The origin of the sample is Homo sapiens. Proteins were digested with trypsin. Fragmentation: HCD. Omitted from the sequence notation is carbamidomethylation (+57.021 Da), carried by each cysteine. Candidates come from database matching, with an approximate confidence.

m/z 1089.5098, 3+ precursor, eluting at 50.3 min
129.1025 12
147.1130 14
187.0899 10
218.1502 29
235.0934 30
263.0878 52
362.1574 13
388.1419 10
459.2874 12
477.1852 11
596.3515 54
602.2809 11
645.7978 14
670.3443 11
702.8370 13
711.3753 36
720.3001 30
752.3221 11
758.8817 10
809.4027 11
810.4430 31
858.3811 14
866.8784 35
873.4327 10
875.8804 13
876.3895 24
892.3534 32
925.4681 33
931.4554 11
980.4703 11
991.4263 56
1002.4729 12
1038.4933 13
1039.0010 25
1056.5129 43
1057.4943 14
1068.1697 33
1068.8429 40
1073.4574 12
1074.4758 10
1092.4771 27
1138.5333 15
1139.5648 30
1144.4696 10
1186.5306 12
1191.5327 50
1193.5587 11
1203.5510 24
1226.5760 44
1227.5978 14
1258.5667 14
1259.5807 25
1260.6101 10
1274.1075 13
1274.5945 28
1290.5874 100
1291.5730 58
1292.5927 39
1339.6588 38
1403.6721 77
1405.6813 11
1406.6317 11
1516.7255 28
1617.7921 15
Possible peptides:
1) MMVDKDGDVTVTNDGATILSM[Oxidation]MDVDHQIAK: 0.85
2) MMVDKDGDVTVTNDGATILSMM[Oxidation]DVDHQIAK: 0.15
Mods: oxidation on M21 | Theoretical neutral mass: 3265.4975 Da | Explained intensity: 76% | Cleavages seen: 24 of 29 | Organism: Homo sapiens | Observed mass: 3265.508 Da | Residues whose order the peaks leave open: K5-D6, G7-D8, G15-A16, Q27-I28
Ions assigned under the best match: 147.1130: y1 +K | 218.1502: y2 +A | 459.2874: y4 +QI | 596.3515: y5 +H | 711.3753: y6 +D | 810.4430: y7 +V | 925.4681: y8 +D | 1056.5129: y9 +M | 1203.5510: y10 +M[Oxidation] | 602.2809: y10(2+) | 1290.5874: y11 +S | 645.7978: y11(2+) | 1403.6721: y12 +L | 1516.7255: y13 +I | 758.8817: y13(2+) | 1617.7921: y14 +T | 809.4027: y14(2+) | 873.4327: y16(2+) +GA | 1038.4933: y19(2+) +TND | 1138.5333: y21(2+) +TV | 1274.1075: y24(2+) +GDV | 263.0878: b2 +MM | 362.1574: b3 +V | 477.1852: b4 +D | 720.3001: b6 +KD | 892.3534: b8 +GD | 991.4263: b9 +V | 1092.4771: b10 +T | 1191.5327: b11 +V | 1292.5927: b12 +T | 1406.6317: b13 +N | 875.8804: b17(2+) | 129.1025: y1-H2O | 1186.5306: y10-NH3 | 1226.5760: y11-CH4SO | 1074.4758: b10-H2O | 1274.5945: b12-H2O | 752.3221: b14-H2O(2+) | 866.8784: b17-H2O(2+) | 980.4703: b19-NH3(2+) | 235.0934: a2 | 1068.1697: p-CH4SO(3+) | 876.3895: b17(2+) 13C | 1039.0010: y19(2+) 13C